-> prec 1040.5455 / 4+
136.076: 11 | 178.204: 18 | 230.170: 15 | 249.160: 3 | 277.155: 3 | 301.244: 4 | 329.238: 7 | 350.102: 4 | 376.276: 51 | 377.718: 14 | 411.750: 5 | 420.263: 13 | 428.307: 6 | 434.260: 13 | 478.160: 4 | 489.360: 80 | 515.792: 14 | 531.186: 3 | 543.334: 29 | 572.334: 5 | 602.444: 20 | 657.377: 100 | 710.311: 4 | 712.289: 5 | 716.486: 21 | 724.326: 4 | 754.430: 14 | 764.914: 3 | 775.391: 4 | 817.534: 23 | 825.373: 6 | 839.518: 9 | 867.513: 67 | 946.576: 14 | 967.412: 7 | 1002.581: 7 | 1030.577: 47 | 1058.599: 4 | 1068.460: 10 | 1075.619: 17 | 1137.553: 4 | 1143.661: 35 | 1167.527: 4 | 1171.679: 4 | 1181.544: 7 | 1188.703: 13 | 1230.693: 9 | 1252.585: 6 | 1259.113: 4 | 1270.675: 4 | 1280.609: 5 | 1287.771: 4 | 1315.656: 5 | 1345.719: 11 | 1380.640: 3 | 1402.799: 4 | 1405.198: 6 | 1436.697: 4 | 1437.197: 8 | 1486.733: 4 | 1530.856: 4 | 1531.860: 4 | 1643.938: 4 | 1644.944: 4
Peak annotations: b4 = 657.377, y2 = 489.360, b6 = 867.513, y1 = 376.276, b7 = 1030.577, b8 = 1143.661, b3 = 543.334, y5 = 817.534, y4 = 716.486, y3 = 602.444, y7 = 1075.619, intact tag = 230.170, b5 = 754.430, y6 = 946.576, y8 = 1188.703, immonium Y = 136.076, b10 = 1345.719, a6 = 839.518, b9 = 1230.693, b25²⁺ isotope = 1437.197, b1 = 329.238, a7 = 1002.581, b2 = 428.307, y10 = 1402.799, y12 isotope = 1644.944, y9 = 1287.771, y7-NH3 = 1058.599, y11 isotope = 1531.860, internal SDM[Oxidation] = 350.102, y11 = 1530.856, y12 = 1643.938, b25²⁺ = 1436.697, y8-NH3 = 1171.679, a1 = 301.244, internal IY-CO = 249.160, internal IY = 277.155
Possible sequences:
- [TMT6plex]-VVDNPIYLSDM[Oxidation]GAALTGAESHELQDVLEETNILK[TMT6plex] | 0.99
Chemical formula: C176[13C]8H298N42[15N]2O62S
Theoretical neutral mass: 4158.1448 Da
Bonds covered: 22 of 33
Protein: Lon protease homolog, mitochondrial (Lonp1, Q8CGK3)
Observed mass: 4158.153 Da
Residues whose order the peaks leave open: M11-E22

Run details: Sample origin: Mus musculus. Recorded for this sample: run type: fraction series; material: liver; genotype: Hlcs floxed; time: 24 h fasted; tmt mix: eGFP-injected control and iCre-injected Hlcs liver knockout; fraction: 13. Proteolysis was carried out with trypsin. Fragmentation was carried out by HCD, with Orbitrap Fusion Lumos as the instrument.